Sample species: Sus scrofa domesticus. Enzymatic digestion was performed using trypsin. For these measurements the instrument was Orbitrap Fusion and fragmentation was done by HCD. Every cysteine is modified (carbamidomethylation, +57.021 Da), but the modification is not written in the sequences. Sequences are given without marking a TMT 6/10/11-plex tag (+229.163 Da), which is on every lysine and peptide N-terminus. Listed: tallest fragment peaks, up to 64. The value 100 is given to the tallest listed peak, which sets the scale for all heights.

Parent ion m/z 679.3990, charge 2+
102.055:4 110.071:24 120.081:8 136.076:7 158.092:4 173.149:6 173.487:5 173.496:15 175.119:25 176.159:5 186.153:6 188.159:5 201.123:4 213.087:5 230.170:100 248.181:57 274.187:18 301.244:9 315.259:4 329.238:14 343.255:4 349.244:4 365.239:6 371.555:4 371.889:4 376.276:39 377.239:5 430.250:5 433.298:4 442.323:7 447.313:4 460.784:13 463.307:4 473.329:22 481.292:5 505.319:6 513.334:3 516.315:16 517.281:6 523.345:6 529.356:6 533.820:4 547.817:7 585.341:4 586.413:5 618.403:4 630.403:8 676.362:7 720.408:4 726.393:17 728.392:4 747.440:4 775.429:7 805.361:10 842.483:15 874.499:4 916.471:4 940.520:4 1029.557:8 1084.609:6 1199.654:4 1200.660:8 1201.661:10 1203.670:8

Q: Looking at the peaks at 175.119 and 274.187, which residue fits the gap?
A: With a residue mass of 99.068, valine (V) matches the gap of 99.068.

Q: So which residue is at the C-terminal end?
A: R, arginine.

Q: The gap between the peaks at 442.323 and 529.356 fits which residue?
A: Observed 87.033, residue mass 87.032, matched to serine (S).

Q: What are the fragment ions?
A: 175.119 y1 +R, 274.187 y2 +V, 516.315 y4 +LE, 728.392 y6 +PD, 916.471 y8 +ST, 1029.557 y9 +L, 329.238 b1 +V, 442.323 b2 +L, 529.356 b3 +S, 630.403 b4 +T, 842.483 b6 +PD, 1084.609 b8 +LE, 158.092 y1-NH3, 301.244 a1, 102.055 Imm-E, 230.170 tag ion

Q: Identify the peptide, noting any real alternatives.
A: VLSTPDLEVR 0.99

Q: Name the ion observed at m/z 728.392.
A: Identity of m/z 728.392: y6 - the last 6 residues (PDLEVR), charge 1+.

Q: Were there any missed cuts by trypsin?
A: There are none.